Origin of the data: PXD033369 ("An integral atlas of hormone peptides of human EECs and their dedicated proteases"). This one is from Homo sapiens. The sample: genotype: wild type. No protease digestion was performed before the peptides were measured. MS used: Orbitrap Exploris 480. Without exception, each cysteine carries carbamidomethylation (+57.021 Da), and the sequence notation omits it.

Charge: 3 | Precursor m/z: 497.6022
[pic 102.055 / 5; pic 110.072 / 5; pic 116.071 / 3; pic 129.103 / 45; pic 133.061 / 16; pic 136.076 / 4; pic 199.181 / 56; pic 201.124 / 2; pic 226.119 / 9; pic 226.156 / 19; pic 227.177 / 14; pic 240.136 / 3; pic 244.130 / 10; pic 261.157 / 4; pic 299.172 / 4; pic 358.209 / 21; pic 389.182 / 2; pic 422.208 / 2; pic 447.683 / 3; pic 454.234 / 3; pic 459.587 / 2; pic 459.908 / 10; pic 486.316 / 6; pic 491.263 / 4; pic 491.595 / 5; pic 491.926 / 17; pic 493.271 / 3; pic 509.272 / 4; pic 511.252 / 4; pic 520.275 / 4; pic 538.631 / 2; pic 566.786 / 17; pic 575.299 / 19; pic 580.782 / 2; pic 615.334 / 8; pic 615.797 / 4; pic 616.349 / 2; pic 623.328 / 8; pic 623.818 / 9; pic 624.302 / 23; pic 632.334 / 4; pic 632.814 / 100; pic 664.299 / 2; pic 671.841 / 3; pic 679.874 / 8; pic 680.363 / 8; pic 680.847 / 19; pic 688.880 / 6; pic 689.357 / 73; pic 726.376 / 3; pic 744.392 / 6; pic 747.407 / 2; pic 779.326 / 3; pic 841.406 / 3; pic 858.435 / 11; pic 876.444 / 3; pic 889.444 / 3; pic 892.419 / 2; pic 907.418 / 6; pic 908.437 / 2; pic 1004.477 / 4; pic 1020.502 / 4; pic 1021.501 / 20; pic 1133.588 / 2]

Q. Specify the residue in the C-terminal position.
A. N (asparagine).

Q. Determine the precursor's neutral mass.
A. 1489.785 Da. Working: subtract the proton mass 1.00728 from the m/z, then multiply by 3.

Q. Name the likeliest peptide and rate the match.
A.
1. LLDKYNEEKPKN: confident, 99%

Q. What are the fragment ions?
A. 133.061 is y1+ +N | 261.157 is y2+ +K | 358.209 is y3+ +P | 744.392 is y6+ +EEK | 858.435 is y7+ +N | 1021.501 is y8+ +Y | 511.252 is y8++ | 575.299 is y9++ +K | 632.814 is y10++ +D | 689.357 is y11++ +L | 459.908 is y11+++ | 227.177 is b2+ +LL | 747.407 is b6+ | 876.444 is b7+ +E | 1133.588 is b9+ +EK | 679.874 is b11++ +PK | 244.130 is y2-NH3+ | 299.172 is y5-H2O++ | 726.376 is y6-H2O+ | 841.406 is y7-NH3+ | 1004.477 is y8-NH3+ | 566.786 is y9-NH3++ | 624.302 is y10-NH3++ | 680.847 is y11-NH3++ | 199.181 is a2+ | 491.595 is parent-H2O+++ | 491.926 is parent-NH3+++ | 226.156 is internal-KP | 520.275 is internal-LDKY | 102.055 is immonium E | 136.076 is immonium Y